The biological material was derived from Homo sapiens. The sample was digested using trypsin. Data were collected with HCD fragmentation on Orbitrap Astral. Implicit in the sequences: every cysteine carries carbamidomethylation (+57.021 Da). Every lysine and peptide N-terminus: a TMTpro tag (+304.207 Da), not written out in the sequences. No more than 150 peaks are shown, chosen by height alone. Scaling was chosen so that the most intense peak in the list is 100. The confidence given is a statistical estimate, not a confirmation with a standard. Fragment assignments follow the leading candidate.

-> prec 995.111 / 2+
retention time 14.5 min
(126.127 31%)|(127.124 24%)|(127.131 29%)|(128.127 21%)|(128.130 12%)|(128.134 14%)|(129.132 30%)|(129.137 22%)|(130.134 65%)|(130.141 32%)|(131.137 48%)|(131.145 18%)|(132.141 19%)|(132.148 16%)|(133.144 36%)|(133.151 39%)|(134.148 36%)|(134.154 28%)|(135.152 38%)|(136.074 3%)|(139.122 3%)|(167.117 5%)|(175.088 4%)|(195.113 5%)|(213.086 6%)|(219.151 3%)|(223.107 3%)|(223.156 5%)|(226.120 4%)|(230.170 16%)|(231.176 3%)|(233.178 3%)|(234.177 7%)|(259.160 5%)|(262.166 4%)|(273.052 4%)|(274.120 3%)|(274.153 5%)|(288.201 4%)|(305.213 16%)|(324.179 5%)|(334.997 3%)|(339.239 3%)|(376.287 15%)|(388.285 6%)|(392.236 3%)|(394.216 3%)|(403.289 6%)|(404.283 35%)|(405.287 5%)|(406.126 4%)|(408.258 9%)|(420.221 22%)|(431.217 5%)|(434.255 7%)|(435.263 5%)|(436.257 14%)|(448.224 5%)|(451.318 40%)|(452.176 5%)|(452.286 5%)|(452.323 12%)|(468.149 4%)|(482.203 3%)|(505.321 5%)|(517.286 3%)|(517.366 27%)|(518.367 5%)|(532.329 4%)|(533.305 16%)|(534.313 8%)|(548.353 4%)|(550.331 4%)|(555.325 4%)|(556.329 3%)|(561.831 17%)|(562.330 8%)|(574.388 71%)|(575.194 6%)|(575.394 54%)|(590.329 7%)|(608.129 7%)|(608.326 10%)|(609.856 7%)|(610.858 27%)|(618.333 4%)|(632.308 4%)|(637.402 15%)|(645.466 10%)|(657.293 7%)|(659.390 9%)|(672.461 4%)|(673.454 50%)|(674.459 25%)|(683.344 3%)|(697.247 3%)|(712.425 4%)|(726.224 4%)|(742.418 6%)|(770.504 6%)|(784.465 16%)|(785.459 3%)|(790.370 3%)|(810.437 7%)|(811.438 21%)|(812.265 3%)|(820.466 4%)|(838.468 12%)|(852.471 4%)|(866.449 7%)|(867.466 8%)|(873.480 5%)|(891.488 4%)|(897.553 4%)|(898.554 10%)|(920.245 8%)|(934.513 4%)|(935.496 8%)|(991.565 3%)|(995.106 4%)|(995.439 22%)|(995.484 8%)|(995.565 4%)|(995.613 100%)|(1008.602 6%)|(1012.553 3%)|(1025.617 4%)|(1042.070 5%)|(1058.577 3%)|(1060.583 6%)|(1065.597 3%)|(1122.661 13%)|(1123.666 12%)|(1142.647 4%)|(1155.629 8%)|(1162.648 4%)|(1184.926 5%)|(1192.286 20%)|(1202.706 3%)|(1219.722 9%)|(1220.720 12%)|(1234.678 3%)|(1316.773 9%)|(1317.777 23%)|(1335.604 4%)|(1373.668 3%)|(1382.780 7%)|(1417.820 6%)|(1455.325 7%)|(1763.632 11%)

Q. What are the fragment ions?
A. y(1) (451.318), y(2) (637.402), y(3) (784.465), y(4) (897.553), y(5) (1025.617), y(6) (1122.661), y(6)^2+ (561.831), y(7) (1219.722), y(8) (1316.773), b(1) (404.283), b(2) (517.366), b(3) (574.388), b(4) (673.454), b(5) (770.504), y(5)-NH3 (1008.602), y(7)-NH3 (1202.706), a(1) (376.287), prec^2+ (995.106), internal PPPQ (420.221), internal PPQI (436.257), internal PPPQI (533.305), intact tag (305.213), reporter (126.127), reporter (127.124), reporter (127.131), reporter (128.127), reporter (128.130), reporter (128.134), reporter (129.132), reporter (129.137), reporter (130.134), reporter (130.141), reporter (131.137), reporter (131.145), reporter (132.141), reporter (132.148), reporter (133.144), reporter (133.151), reporter (134.148), reporter (134.154), reporter (135.152), b(1) 13C (405.287), y(1) 13C (452.323), b(2) 13C (518.367), internal PPPQI 13C (534.313), y(6)^2+ 13C (562.330), b(3) 13C (575.394), b(4) 13C (674.459), y(6) 13C (1123.666), y(7) 13C (1220.720)

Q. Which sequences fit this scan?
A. {"VLGVPPPQIFWK": 0.99}